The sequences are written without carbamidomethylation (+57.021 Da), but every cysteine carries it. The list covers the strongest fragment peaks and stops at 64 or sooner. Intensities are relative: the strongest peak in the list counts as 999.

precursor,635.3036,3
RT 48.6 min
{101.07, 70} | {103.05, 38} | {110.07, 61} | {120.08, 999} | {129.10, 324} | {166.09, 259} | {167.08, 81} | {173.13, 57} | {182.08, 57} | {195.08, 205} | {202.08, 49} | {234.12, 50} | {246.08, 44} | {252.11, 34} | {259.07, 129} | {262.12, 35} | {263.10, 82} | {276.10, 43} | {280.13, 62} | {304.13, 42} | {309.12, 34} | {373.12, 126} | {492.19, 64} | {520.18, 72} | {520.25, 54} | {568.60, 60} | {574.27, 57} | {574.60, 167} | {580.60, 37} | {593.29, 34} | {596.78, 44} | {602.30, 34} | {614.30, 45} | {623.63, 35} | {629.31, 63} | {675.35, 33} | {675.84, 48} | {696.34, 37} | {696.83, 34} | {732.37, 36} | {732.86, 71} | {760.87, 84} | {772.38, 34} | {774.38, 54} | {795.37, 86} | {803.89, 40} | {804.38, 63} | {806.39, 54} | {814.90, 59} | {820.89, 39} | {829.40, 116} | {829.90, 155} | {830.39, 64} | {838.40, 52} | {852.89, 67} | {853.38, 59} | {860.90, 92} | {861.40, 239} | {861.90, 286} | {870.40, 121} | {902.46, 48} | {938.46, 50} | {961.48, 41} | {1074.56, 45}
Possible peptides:
#1 QM[+15.9949]NFETAKSRVTQSNF (confidence 90%)
Modifications: oxidation on M2
Formula: C80H126N24O28S
Calculated mass: 1902.8894 Da
Precursor error: -0.2 ppm
Matched intensity: 54%
Protein: Non-selective voltage-gated ion channel VDAC1 (VDAC1, P21796)
Position in protein: 154-169
Organism: Homo sapiens
Neutral mass: 1902.889 Da
Stretches of unproven order: Q1-M2, N3-K8, S9-S14
Interpreted peaks:
a1: 101.07
immonium F: 120.08
y1: 166.09
int SN: 202.08
b2-NH3: 259.07
y2-H2O: 262.12
y2-NH3: 263.10
b2: 276.10
y2: 280.13
b3-NH3: 373.12
b4-NH3: 520.18
b10-NH3++: 596.78
parent-H2O+++: 629.31
y12-H2O++: 675.35
y12-NH3++: 675.84
b12-H2O++: 696.34
b12-NH3++: 696.83
b13-NH3++: 760.87
b14-H2O++: 803.89
b14-NH3++: 804.38
y14-NH3++: 806.39
y14++: 814.90
b15-H2O++: 860.90
b15-NH3++: 861.40
b15-NH3++ isotope: 861.90
y8: 938.46

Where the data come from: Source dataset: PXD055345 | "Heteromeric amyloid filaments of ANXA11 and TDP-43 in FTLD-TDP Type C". Organism: Homo sapiens. The sample: material: prefrontal cortex, sarkosyl-insoluble filament extract; clinical group: FTLD-TDP type C; extract: sarkosyl-insoluble, chymotrypsin digest; fraction: 4. Digestion protease: chymotrypsin. Recorded with HCD fragmentation (instrument: Q Exactive Plus).